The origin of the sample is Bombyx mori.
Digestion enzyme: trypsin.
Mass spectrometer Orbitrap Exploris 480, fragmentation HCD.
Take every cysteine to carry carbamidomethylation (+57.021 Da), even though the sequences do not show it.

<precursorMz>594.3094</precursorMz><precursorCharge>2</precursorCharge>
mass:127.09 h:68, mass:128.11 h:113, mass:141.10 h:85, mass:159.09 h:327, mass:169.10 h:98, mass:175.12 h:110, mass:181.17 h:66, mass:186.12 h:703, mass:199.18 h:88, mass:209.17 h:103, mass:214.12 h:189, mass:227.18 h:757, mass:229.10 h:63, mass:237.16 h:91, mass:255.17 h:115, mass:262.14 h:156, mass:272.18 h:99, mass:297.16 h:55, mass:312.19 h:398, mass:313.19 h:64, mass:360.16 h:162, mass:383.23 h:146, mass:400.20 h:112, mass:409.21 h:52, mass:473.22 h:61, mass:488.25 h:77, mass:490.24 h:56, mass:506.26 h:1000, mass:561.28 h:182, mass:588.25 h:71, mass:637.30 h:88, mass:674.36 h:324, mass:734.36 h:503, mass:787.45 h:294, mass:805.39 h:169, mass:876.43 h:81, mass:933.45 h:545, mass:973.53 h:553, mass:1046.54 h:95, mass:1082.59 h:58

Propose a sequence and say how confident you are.
(ac)-VLGAAPMPFDK
Certainty: 0.90

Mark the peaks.
141.10 = internal AP-CO, 169.10 = internal AP, 227.18 = a2+, 229.10 = internal PM, 237.16 = b2-H2O+, 255.17 = b2+, 262.14 = y2+, 297.16 = internal GAAP, 312.19 = b3+, 360.16 = internal PFD, 383.23 = b4+, 409.21 = y3+, 488.25 = y4-H2O+, 506.26 = y4+, 588.25 = internal PMPFD, 637.30 = y5+, 734.36 = y6+, 805.39 = y7+, 876.43 = y8+, 933.45 = y9+, 1046.54 = y10+

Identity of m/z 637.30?
The signal at m/z 637.30 is annotated y5+: the last 5 residues (MPFDK), charge 1+.